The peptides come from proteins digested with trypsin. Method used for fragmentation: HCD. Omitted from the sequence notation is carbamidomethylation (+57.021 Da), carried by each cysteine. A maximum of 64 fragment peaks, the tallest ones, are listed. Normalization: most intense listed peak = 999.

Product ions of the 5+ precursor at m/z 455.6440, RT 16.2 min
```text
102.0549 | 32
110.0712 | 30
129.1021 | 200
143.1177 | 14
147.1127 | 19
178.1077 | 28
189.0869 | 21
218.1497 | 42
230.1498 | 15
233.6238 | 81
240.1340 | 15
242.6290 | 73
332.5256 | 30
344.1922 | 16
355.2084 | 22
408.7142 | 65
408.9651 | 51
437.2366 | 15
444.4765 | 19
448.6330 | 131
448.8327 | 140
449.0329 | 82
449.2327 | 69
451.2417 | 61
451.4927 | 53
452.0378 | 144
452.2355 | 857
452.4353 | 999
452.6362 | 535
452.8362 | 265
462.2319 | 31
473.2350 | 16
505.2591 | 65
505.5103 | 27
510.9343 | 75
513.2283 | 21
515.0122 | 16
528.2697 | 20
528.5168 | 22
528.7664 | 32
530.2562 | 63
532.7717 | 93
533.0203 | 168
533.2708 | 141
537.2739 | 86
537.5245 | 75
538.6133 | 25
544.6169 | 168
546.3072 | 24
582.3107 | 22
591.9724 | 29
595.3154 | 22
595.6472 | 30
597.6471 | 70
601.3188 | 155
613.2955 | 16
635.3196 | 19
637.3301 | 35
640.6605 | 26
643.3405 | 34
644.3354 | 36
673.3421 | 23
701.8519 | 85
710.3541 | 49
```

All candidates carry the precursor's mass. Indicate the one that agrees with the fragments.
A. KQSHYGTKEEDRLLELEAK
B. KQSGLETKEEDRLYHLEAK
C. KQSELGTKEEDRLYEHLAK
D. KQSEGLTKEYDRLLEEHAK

D = KQSEGLTKEYDRLLEEHAK. b and y ions that find a matching peak: 7 for A, 11 for B, 13 for C and 21 for D.

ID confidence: 99%
Fragment annotation: y1 +K = 147.1127 | y2 +A = 218.1497 | y3 +H = 355.2084 | y3²⁺ = 178.1077 | y4²⁺ +E = 242.6290 | y5 +E = 613.2955 | y8³⁺ +RLL = 332.5256 | y10²⁺ +YD = 637.3301 | y11²⁺ +E = 701.8519 | y12³⁺ +K = 510.9343 | y13³⁺ +T = 544.6169 | y14³⁺ +L = 582.3107 | y15³⁺ +G = 601.3188 | y16³⁺ +E = 644.3354 | y17³⁺ +S = 673.3421 | b3 +KQS = 344.1922 | b4 +E = 473.2350 | b5 +G = 530.2562 | b6 +L = 643.3405 | b15³⁺ = 597.6471 | b16³⁺ +E = 640.6605 | y1-H2O = 129.1021 | y4-H2O²⁺ = 233.6238 | b2-NH3 = 240.1340 | b5-NH3 = 513.2283 | precursor-H2O⁵⁺ = 452.0378 | precursor-NH3⁵⁺ = 452.2355 | immonium E = 102.0549 | immonium H = 110.0712 | precursor-NH3⁵⁺+i = 452.4353 | precursor-NH3⁵⁺+2i = 452.6362 | precursor-NH3⁵⁺+3i = 452.8362